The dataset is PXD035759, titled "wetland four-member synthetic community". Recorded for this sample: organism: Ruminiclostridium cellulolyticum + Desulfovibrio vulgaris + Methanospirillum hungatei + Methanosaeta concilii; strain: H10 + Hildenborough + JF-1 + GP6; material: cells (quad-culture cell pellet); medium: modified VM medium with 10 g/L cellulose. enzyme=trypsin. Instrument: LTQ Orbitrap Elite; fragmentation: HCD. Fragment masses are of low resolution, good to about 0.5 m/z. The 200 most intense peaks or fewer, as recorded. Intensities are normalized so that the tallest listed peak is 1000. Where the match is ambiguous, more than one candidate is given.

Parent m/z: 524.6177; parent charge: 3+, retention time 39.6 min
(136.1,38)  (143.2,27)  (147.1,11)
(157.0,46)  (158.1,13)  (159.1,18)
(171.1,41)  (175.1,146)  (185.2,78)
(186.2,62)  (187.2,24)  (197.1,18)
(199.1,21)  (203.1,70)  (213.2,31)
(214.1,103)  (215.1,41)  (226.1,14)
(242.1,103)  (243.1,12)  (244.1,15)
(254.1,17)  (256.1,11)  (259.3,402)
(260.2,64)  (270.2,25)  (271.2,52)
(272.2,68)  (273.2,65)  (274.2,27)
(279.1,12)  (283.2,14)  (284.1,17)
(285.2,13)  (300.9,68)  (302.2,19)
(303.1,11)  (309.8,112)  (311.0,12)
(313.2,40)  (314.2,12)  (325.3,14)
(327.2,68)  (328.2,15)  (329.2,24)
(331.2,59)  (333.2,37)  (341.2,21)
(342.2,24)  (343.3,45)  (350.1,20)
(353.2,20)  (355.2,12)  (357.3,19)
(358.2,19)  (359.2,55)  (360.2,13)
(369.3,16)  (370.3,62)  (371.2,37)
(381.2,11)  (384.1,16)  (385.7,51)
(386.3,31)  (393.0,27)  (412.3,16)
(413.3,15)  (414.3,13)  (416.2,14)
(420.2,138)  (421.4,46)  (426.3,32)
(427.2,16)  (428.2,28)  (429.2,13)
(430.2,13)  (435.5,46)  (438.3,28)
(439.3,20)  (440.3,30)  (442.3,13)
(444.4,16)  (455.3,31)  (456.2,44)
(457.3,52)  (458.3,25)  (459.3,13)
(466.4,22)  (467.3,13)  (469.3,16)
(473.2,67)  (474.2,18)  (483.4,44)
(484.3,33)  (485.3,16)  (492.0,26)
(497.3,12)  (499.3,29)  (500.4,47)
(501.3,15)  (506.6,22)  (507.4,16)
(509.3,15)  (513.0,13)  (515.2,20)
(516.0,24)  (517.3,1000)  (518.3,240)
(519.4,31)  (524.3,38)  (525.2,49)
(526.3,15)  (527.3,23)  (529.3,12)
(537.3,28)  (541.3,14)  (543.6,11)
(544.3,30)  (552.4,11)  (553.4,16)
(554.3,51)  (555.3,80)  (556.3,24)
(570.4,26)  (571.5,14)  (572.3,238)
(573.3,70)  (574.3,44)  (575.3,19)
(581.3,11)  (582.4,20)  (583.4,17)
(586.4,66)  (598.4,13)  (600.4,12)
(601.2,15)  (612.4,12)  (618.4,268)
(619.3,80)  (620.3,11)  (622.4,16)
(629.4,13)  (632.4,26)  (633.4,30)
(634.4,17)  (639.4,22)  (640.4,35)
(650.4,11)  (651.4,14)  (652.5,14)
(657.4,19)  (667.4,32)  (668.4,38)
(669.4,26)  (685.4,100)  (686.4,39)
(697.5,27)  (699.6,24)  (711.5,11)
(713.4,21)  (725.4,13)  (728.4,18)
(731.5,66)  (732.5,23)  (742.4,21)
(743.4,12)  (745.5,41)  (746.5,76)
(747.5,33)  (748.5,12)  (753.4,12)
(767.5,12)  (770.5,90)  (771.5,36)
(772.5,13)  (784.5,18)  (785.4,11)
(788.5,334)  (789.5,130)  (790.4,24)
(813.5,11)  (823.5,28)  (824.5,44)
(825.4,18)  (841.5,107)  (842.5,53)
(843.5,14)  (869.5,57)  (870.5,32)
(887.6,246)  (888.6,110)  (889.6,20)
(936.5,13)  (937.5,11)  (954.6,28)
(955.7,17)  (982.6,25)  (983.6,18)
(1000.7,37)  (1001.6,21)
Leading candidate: DSGVNVIVGLTPSSAR - 0.99
Modified residues: none
Theoretical neutral mass: 1570.8315 Da
Error: -0.1 ppm
Backbone bonds with an ion: 12 of 15
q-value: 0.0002
Protein: Ketol-acid reductoisomerase (NADP(+)) (ilvC, B8I1T8)
Location: 38-53
Precursor neutral mass: 1570.831 Da
Residues whose order the peaks leave open: D1-S2, G3-V4, S14-A15
Ions assigned: 175.1 y1 | 203.1 b2 | 242.1 b3-18 | 259.3 y5^2 | 309.8 y6^2 | 333.2 y3 | 359.2 b4 | 360.2 b4+i | 420.2 y4 | 455.3 b5-18 | 473.2 b5 | 474.2 b5+i | 499.3 y5-18 | 517.3 y5 | 518.3 y5+i | 554.3 b6-18 | 555.3 b6-17 | 556.3 b6-17+i | 572.3 b6 | 573.3 b6+i | 618.4 y6 | 619.3 y6+i | 667.4 b7-18 | 685.4 b7 | 686.4 b7+i | 731.5 y7 | 732.5 y7+i | 770.5 y8-18 | 788.5 y8 | 789.5 y8+i | 841.5 b9 | 842.5 b9+i | 887.6 y9 | 888.6 y9+i | 954.6 b10 | 955.7 b10+i | 1000.7 y10 | 1001.6 y10+i